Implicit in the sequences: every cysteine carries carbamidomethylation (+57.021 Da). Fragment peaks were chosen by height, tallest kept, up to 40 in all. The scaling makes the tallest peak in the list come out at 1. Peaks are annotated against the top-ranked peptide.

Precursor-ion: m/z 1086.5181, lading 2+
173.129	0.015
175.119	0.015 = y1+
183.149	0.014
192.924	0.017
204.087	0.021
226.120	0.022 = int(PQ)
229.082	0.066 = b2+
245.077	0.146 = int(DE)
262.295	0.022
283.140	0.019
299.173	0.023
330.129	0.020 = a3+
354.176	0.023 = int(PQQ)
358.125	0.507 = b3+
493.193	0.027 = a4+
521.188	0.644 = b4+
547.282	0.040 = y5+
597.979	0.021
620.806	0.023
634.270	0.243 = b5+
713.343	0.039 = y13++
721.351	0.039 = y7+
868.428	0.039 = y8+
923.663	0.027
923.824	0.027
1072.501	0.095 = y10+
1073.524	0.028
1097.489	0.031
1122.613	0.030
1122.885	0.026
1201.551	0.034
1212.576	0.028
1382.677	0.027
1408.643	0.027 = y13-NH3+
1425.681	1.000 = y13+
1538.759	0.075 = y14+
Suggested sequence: [+42.0106]-ADEYLIPQQGFFSSPSTSR 99%
Molecular formula: C97H142N24O33 | Calculated mass: 2171.0171 Da | Precursor mass error: +2.1 ppm | Protein: Epidermal growth factor receptor (EGFR, P00533) | Residues: 1013-1031 | Precursor neutral mass: 2171.022 Da | Order not shown by the fragments: A1-D2, P7-Q9, G10-F11, P15-S18

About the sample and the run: The sample was taken from Homo sapiens. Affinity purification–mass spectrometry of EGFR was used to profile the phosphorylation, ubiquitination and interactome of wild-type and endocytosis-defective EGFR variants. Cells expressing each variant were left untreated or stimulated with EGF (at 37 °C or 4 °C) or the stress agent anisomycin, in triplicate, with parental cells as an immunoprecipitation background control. Sample details: material: cells; genotype: EGFR Y998A; extract: EGFR immunoprecipitate; method: AP-MS, Q Exactive. Spectra were acquired by HCD fragmentation.